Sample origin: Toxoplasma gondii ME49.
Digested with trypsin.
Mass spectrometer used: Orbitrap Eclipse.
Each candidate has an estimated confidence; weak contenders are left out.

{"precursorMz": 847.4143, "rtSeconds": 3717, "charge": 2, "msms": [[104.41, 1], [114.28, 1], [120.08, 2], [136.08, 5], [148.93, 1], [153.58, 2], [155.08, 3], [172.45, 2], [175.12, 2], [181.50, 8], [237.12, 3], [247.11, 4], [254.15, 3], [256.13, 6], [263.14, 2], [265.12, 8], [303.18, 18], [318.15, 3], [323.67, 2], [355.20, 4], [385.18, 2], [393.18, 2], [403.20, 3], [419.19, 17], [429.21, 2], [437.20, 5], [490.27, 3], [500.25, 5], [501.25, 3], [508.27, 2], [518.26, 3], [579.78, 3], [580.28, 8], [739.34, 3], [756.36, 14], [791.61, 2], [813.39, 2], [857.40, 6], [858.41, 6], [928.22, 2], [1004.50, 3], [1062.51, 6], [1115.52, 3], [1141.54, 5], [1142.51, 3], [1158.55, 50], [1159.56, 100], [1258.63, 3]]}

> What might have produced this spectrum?
#1 YTATVPGFTPPSGDQR [99%]

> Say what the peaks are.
{"immonium F": 120.08, "immonium Y": 136.08, "int PG": 155.08, "y(1)": 175.12, "a(2)": 237.12, "b(2)-H2O": 247.11, "int VPG": 254.15, "b(2)": 265.12, "y(2)": 303.18, "b(3)-H2O": 318.15, "int TVPG": 355.20, "int PGFT": 403.20, "b(4)-H2O": 419.19, "y(8)++": 429.21, "b(4)": 437.20, "int PGFTP": 500.25, "b(5)-H2O": 518.26, "y(11)++": 579.78, "y(7)-NH3": 739.34, "y(7)": 756.36, "y(8)": 857.40, "y(11)-NH3": 1141.54, "y(11)": 1158.55}